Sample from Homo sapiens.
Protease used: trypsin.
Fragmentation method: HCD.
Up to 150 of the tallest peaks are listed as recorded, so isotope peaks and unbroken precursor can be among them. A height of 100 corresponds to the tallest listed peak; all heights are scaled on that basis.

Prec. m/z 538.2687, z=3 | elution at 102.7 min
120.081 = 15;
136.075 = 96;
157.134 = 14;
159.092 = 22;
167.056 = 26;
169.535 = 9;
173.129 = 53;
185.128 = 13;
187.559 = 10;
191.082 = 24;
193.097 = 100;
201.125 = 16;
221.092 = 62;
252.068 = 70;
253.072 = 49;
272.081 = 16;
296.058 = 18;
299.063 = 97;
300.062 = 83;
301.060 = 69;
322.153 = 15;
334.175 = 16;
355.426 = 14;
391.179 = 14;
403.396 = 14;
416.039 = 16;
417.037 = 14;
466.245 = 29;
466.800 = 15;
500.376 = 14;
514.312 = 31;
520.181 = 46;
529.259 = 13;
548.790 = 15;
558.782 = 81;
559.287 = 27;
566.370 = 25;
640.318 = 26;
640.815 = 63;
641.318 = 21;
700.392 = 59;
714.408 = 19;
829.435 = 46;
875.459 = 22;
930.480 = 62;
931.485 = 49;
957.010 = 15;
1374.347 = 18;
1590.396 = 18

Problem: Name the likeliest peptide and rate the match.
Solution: GYIYWTEWGGKPR
Posterior probability: 99%
Lower-ranked matches: none

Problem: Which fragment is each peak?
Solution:
136.075,immonium Y
159.092,immonium W
193.097,a2
221.092,b2
334.175,b3
514.312,y5
558.782,y9++
559.287,y9++ isotope
640.318,y10++
700.392,y6
829.435,y7
930.480,y8
931.485,y8 isotope

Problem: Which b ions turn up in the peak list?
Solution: b2 and b3.

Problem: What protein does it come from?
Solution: Low-density lipoprotein receptor-related protein 5 (LRP5, O75197), residues 773 to 785.

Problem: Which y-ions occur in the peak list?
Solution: y5, y6, y7, y8, y9 and y10.